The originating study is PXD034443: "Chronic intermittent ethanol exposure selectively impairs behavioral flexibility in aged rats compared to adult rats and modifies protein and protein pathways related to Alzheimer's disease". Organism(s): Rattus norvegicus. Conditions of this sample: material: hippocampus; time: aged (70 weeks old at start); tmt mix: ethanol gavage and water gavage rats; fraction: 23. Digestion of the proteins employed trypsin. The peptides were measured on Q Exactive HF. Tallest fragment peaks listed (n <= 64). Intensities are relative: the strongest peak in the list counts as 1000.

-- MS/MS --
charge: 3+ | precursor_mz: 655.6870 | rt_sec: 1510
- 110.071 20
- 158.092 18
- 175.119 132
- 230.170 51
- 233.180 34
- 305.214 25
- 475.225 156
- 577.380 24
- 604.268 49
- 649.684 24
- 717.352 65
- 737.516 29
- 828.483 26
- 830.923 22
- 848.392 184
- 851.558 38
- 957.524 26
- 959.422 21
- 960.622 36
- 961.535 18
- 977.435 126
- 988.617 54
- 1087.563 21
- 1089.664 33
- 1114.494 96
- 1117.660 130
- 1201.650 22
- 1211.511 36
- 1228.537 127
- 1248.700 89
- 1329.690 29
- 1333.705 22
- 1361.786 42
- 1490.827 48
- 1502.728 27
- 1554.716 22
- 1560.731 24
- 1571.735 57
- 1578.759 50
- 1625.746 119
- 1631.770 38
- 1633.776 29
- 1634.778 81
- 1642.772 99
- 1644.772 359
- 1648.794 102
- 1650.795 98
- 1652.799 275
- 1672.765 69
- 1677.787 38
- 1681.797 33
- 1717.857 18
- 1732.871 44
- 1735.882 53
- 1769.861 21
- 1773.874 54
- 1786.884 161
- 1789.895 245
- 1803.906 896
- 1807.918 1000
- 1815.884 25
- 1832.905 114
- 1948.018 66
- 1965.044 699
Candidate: [TMTpro]-K[TMTpro]NHEMLEGNER [confident]
Modifications: a TMTpro tag on the N-terminus and a TMTpro tag on K1; Chemical formula: C70[13C]14H139N21[15N]4O26S; Calculated mass: 1964.0395 Da; Precursor error: -0.2 ppm; Bond coverage: 8 of 10; Neutral mass: 1964.039 Da
Ion assignments:
- 175.119: y1
- 475.225: y4
- 604.268: y5
- 717.352: y6
- 848.392: y7
- 977.435: y8
- 1114.494: y9
- 1228.537: y10
- 737.516: b1
- 851.558: b2
- 988.617: b3
- 1117.660: b4
- 1248.700: b5
- 1361.786: b6
- 1490.827: b7
- 158.092: y1-NH3
- 959.422: y8-H2O
- 1211.511: y10-NH3
- 960.622: a3
- 1089.664: a4
- 649.684: p-H2O(3+)
- 1965.044: p
- 110.071: immonium H
- 305.214: cleaved tag